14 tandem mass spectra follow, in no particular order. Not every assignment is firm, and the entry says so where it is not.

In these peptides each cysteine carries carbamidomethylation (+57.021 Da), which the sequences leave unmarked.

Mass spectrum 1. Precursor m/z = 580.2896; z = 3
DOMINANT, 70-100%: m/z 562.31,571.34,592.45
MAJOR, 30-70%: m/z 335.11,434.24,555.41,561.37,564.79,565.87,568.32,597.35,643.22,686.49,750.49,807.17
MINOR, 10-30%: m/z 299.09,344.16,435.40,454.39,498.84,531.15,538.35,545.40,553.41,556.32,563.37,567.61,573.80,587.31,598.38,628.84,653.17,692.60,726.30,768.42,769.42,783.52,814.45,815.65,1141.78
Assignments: 335.11 y2; 434.24 y3; 435.40 y3 13C; 454.39 b4; 538.35 b5-17; 555.41 b5; 556.32 b5 13C; 562.31 b11-18^2; 571.34 b11^2; 592.45 y10^2; 597.35 y4; 598.38 y4 13C; 643.22 y11^2; 653.17 b12^2; 692.60 y12^2; 726.30 y5; 783.52 y6
Peptide call: LLQVTPTDSGEYVCR picked at isotope +1 [99%]
Bond coverage: 8 of 14

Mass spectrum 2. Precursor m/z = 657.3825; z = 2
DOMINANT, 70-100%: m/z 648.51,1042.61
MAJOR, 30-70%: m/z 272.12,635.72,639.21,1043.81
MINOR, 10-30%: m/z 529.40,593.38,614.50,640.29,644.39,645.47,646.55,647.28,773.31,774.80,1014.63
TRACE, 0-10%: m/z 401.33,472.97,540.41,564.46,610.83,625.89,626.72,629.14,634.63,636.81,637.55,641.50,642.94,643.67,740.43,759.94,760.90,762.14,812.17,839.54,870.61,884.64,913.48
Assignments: -
Peptide call: no peptide assigned

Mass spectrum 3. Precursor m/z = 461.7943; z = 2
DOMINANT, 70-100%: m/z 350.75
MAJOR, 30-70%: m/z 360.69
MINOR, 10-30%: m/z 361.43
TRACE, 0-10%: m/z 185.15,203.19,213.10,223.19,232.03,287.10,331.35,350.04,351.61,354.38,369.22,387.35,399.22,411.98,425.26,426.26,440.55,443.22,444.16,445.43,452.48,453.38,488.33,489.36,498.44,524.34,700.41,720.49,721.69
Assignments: -
Peptide call: unidentified

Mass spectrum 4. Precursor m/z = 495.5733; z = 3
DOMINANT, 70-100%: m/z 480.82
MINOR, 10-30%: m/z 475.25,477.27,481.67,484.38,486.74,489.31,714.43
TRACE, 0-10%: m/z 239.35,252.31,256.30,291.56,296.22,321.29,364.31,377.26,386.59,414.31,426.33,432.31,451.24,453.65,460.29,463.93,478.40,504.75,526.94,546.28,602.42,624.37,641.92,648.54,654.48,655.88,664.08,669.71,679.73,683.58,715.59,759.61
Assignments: -
Peptide call: no reliable match

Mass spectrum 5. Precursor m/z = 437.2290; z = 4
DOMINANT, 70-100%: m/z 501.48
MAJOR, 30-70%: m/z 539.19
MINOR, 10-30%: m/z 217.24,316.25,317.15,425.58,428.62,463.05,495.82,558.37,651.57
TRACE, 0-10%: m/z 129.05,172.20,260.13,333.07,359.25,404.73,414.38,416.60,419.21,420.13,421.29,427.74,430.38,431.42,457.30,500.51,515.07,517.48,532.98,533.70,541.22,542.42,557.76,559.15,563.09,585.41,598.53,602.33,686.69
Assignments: 316.25 y5^2 or y8^3; 430.38 y7^2; 558.37 b9^2
Peptide call: [Acetyl]-LTEEERSDLEKQVK [95%]
Bond coverage: 2 of 13
Protein match: Dystonin (Dst, Q91ZU6)
Residues: 1505-1518

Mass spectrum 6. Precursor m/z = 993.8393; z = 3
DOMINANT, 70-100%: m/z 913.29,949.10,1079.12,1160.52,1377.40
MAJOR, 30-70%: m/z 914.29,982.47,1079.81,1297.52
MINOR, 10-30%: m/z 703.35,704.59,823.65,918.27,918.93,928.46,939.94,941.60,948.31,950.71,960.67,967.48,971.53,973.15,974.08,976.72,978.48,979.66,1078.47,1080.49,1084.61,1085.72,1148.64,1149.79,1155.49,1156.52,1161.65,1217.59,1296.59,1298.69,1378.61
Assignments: -
Peptide call: not identified

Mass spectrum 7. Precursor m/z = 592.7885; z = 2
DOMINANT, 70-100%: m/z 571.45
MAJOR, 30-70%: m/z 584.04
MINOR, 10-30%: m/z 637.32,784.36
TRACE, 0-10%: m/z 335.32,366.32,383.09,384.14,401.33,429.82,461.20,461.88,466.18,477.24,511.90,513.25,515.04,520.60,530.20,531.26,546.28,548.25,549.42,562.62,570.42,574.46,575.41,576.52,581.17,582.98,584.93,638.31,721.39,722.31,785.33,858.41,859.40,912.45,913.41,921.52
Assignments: -
Peptide call: unknown

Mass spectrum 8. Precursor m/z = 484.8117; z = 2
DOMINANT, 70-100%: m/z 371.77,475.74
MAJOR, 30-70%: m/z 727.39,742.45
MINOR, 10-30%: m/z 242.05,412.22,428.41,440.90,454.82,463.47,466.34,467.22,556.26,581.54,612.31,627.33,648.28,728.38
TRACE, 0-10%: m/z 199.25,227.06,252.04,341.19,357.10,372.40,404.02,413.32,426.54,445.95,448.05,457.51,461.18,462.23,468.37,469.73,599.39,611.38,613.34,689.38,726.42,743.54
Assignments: 227.06 y2-17; 242.05 b2; 341.19 b3; 357.10 y3; 412.22 b4; 475.74 precursor-18^2; 611.38 y6-17; 612.31 b6; 613.34 b6 13C; 727.39 y7; 728.38 y7 13C
Peptide call: [Acetyl]-KAVAISLPK [85%]
Bond coverage: 4 of 8
Protein match: Serpin H1 (Serpinh1, P19324)
Residues: 299-307

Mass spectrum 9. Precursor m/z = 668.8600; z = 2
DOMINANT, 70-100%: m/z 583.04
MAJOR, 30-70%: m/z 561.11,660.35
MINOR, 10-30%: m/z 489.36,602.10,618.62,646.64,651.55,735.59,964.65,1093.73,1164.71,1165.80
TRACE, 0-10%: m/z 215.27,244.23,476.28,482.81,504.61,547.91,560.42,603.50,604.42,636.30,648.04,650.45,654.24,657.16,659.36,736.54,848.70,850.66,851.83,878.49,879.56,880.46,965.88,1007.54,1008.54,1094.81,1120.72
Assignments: -
Peptide call: unassigned

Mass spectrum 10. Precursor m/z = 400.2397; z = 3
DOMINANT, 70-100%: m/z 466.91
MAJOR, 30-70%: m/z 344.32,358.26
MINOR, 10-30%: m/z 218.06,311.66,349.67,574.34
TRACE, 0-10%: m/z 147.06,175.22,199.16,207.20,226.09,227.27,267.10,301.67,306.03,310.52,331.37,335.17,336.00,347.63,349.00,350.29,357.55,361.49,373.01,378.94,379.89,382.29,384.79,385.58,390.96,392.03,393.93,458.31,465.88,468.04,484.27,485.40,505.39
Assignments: -
Peptide call: unidentified

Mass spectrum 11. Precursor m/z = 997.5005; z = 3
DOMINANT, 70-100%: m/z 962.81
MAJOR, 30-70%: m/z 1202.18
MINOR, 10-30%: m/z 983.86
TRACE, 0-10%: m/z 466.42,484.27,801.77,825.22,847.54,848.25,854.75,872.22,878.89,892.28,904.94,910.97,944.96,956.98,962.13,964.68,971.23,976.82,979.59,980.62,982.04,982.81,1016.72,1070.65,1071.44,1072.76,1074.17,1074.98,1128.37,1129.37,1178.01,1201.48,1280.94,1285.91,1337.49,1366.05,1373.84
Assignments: -
Peptide call: none found

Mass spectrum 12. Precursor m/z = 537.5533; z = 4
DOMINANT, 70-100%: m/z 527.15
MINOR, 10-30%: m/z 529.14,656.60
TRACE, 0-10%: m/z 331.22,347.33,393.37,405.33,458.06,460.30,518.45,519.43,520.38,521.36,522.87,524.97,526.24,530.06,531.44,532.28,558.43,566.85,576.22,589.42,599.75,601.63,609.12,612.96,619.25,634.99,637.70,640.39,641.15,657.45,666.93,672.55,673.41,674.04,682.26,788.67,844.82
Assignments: -
Peptide call: no peptide assigned

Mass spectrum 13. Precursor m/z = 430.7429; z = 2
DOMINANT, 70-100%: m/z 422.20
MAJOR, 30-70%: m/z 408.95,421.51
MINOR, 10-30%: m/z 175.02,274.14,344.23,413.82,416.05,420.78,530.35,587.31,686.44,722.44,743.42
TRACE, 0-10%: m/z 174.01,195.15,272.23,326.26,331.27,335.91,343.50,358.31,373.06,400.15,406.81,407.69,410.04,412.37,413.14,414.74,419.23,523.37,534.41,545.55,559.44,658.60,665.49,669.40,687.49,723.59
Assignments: -
Peptide call: no peptide assigned

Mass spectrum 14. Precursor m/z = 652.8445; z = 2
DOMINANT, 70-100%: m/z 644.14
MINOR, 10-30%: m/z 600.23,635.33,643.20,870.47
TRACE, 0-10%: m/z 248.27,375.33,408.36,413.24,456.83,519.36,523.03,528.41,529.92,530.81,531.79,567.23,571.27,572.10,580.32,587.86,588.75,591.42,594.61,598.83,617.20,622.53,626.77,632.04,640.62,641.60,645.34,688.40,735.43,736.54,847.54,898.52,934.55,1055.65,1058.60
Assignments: -
Peptide call: no confident match

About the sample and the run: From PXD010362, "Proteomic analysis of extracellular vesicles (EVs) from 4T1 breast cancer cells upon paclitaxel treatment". The sample was obtained from Mus musculus. The study asks how chemotherapy changes the protein cargo of extracellular vesicles released by mouse 4T1 breast cancer cells. Cells were treated for 72 h with paclitaxel or its vehicle, cremophor, and EVs were isolated by ultracentrifugation for proteomics. Two acquisition batches each hold paired paclitaxel and vehicle samples. The measurements were made on LTQ Orbitrap Elite. Fragment m/z values are accurate only to about 0.5.